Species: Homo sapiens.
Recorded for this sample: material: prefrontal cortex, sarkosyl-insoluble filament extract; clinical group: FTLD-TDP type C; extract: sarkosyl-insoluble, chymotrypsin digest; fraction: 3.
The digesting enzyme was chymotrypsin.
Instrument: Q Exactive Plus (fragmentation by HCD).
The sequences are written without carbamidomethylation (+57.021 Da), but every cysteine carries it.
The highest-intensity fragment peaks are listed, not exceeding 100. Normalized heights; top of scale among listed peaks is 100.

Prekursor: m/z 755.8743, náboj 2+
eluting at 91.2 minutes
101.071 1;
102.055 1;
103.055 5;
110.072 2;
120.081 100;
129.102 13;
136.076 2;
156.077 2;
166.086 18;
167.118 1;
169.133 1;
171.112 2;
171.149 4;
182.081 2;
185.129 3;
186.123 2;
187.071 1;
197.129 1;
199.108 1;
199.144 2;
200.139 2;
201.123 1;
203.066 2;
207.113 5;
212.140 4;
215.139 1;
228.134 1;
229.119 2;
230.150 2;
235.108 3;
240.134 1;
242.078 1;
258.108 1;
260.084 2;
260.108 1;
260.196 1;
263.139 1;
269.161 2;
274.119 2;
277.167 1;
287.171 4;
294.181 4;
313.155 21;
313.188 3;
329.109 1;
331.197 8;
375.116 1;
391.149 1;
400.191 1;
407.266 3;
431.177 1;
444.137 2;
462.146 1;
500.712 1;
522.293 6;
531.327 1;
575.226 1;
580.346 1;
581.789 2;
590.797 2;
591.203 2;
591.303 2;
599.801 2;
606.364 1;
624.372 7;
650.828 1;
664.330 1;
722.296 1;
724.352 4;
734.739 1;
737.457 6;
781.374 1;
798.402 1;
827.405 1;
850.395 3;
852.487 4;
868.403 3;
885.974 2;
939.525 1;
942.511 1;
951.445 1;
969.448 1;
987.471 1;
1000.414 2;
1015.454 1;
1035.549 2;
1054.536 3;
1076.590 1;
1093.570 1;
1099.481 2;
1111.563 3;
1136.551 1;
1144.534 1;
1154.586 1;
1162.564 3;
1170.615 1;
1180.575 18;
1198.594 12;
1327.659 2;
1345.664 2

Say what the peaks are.
166.09 [y_1] | 313.16 [y_2] | 400.19 [y_3] | 230.15 [b_2] | 331.20 [b_3] | 624.37 [b_6] | 737.46 [b_7] | 852.49 [b_8] | 1054.54 [b_10] | 1111.56 [b_11] | 1198.59 [b_12] | 599.80 [b_12++] | 1345.66 [b_13] | 212.14 [b_2-H2O] | 313.19 [b_3-H2O] | 606.36 [b_6-H2O] | 590.80 [b_12-H2O++] | 1327.66 [b_13-H2O] | 664.33 [b_13-H2O++] | 169.13 [int(PV-CO)] | 171.11 [int(TP-CO)] | 197.13 [int(PV)] | 199.11 [int(TP)] | 201.12 [int(LD-CO)] | 203.07 [int(DS)] | 207.11 [int(SF-CO)] | 229.12 [int(LD)] | 235.11 [int(SF)] | 294.18 [int(PPV)] | 375.12 [int(DSDG)] | 407.27 [int(PPVL)] | 431.18 [int(LDSD)] | 522.29 [int(PPVLD)] | 120.08 [Imm-F] | 591.30 [b_12-H2O++ isotope]

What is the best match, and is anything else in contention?
KTTPPVLDSDGSFF (99%)

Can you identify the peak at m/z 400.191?
Assignment for m/z 400.191: y_3, i.e. the last 3 residues (SFF), charge 1+.

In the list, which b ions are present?
b2, b3, b6, b7, b8, b10, b11, b12 and b13.

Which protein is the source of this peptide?
Immunoglobulin gamma-1 heavy chain (P0DOX5), residues 394 to 407 (shared; other genes: 2).

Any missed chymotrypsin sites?
Count: 2. Location: after L7 and F13.